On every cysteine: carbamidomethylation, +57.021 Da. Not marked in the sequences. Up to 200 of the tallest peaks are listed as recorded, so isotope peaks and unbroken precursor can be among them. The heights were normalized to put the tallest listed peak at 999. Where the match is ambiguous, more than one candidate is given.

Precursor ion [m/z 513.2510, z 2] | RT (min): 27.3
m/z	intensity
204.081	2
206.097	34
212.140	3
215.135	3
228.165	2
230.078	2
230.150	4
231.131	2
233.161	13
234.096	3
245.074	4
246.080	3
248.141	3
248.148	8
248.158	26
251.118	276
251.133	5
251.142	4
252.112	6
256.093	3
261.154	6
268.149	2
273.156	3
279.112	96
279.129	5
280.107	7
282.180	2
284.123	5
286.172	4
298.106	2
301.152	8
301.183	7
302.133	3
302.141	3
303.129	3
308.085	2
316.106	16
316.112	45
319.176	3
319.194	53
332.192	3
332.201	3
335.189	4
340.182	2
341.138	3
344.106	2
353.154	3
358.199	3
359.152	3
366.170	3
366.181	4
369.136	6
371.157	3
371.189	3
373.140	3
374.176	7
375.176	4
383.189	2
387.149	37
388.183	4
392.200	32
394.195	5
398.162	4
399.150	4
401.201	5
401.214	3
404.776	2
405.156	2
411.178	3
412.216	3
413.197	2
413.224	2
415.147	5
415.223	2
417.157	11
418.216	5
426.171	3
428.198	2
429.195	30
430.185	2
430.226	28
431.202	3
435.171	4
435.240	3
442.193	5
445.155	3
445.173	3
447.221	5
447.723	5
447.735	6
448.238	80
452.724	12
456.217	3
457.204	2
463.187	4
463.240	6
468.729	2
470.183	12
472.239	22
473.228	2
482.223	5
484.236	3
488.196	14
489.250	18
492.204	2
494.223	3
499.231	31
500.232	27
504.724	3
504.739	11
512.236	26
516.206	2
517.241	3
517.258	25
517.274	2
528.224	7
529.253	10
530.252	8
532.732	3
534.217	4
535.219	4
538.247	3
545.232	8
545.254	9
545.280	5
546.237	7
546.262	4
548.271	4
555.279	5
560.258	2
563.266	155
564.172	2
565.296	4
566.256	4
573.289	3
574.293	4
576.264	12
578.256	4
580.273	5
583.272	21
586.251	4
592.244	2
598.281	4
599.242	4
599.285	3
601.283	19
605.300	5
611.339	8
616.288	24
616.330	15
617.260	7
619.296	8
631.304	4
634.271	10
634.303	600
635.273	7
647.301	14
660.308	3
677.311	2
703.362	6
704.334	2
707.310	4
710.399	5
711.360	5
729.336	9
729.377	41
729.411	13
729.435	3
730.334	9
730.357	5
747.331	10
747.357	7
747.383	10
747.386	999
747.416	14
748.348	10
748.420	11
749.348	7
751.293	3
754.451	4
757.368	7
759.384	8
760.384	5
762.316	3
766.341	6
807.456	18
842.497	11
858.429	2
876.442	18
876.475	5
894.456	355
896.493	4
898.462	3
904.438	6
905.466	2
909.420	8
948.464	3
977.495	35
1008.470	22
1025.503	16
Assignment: MFLADEATK [firm]
PTMs: none
Precursor error: -2.4 ppm
Explained intensity: 74%
Bonds covered: 7 of 8
Source protein: Succinate--CoA ligase [ADP-forming] subunit alpha (sucD, A0A0H3C3C4)
Location: 194-202
Neutral mass: 1024.487 Da
Order not shown by the fragments: T8-K9
Peaks accounted for:
  747.386 y7
  634.303 y6
  894.456 y8
  251.118 a2
  563.266 y5
  279.112 b2
  448.238 y4
  319.194 y3
  316.112 ADE internal
  729.377 y7-H2O
  387.149 ADEA internal
  392.200 b3
  429.195 LADE internal
  430.226 y4-H2O
  248.158 y2
  616.288 y6-H2O
  876.442 y8-H2O
  504.739 prec-NH3(2+)
  417.157 DEAT internal
  545.254 y5-H2O
  301.183 y3-H2O
  447.735 y8(2+)
  463.240 b4
  447.221 FLAD internal
  730.357 y7-NH3
  284.123 EAT-H2O internal
  707.310 b6
  230.150 y2-H2O
  546.262 y5-H2O 13C
  245.074 DE internal
  578.256 b5
  435.240 a4
  302.133 EAT internal
  560.258 b5-H2O
  231.131 y2-NH3

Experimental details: The biological source of the sample is Caulobacter vibrioides NA1000. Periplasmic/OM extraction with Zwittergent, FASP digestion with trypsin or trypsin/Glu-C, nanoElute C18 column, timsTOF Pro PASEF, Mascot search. Proteins were cut into peptides with trypsin. The measurements were made on timsTOF Pro.